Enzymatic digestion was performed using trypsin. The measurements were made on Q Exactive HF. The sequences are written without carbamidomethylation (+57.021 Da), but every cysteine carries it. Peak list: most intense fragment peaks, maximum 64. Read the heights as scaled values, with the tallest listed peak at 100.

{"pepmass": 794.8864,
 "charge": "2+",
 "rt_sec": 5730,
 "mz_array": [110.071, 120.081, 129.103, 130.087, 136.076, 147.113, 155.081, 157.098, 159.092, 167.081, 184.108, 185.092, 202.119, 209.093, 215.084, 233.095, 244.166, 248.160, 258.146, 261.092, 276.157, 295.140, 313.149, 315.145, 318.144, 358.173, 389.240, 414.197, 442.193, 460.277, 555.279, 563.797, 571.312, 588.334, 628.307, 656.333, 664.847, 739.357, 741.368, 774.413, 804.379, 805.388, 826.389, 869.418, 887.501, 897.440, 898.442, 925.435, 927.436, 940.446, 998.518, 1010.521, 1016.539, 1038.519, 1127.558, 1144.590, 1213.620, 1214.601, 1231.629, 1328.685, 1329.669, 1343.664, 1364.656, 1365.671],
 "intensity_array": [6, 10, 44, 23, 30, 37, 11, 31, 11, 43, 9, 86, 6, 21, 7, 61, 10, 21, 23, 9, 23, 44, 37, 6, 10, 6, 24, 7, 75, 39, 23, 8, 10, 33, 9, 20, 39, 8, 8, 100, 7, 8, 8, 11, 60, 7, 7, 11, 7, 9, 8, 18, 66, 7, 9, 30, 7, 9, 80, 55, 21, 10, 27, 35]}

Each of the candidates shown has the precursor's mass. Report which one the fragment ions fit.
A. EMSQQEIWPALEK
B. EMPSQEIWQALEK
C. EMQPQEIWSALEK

B, sequence EMPSQEIWQALEK. Matched b and y ions: 7 for A, 13 for B and 7 for C.

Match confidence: 0.99
Peak annotations: 129.10 -> y1-H2O, 130.09 -> y1-NH3, 147.11 -> y1, 157.10 -> internal PS-CO, 159.09 -> Imm-W, 167.08 -> internal PS-H2O, 185.09 -> internal PS, 233.10 -> a2, 258.15 -> y2-H2O, 261.09 -> b2, 276.16 -> y2, 295.14 -> internal PSQ-H2O, 313.15 -> internal PSQ, 315.15 -> internal WQ, 389.24 -> y3, 442.19 -> internal PSQE, 460.28 -> y4, 555.28 -> internal PSQEI, 563.80 -> y9-H2O++, 571.31 -> y5-NH3, 588.33 -> y5, 656.33 -> y11-NH3++, 664.85 -> y11++, 774.41 -> y6, 887.50 -> y7, 998.52 -> y8-H2O, 1016.54 -> y8, 1127.56 -> y9-NH3, 1144.59 -> y9, 1213.62 -> y10-H2O, 1214.60 -> y10-NH3, 1231.63 -> y10, 1328.69 -> y11